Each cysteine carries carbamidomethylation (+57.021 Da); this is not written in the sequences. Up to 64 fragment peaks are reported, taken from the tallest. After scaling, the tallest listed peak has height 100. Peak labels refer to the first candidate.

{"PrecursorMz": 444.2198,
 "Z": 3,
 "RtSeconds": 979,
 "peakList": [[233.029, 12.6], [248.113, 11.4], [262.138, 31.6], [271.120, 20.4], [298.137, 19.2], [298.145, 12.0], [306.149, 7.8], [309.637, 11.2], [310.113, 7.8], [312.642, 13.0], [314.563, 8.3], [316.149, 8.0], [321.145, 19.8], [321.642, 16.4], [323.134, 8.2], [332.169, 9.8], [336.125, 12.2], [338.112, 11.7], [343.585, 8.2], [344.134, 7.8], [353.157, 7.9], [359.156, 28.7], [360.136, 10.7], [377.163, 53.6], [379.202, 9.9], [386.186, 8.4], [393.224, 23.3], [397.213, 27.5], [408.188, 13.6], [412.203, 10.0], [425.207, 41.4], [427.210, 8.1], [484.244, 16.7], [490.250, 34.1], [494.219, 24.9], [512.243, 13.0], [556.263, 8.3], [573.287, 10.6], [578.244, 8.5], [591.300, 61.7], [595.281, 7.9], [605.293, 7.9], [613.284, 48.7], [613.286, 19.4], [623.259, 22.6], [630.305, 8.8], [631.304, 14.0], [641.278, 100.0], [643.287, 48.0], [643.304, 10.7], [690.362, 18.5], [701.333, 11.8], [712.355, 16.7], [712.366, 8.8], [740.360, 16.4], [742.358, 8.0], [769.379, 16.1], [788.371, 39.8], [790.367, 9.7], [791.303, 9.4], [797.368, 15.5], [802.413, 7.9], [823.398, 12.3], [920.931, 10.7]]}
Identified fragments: 248.11 [b4-NH3++]; 262.14 [y2+]; 271.12 [b2-NH3+]; 298.14 [int SEV-H2O]; 316.15 [int SEV]; 321.15 [b5++]; 359.16 [y3-H2O+]; 360.14 [y3-NH3+]; 377.16 [y3+]; 397.21 [a3+]; 408.19 [b3-NH3+]; 412.20 [b7-H2O++]; 425.21 [b3+]; 484.24 [a4+]; 490.25 [y4+]; 512.24 [b4+]; 573.29 [y5-H2O+]; 591.30 [y5+]; 613.29 [a5+]; 641.28 [b5+]; 690.36 [y6+]; 712.36 [a6+]; 740.36 [b6+]; 823.40 [b7-H2O+]
Interpretation: MRHSEVTLDDK 99%
Calculated mass: 1329.6347 Da
Precursor mass error: +2.2 ppm
Matched intensity: 53%
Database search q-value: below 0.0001

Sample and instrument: Material from Caulobacter vibrioides NA1000 was analysed. Experimental condition: strain: NA1000; material: whole cells. Protease used: trypsin. Acquisition instrument: timsTOF Pro.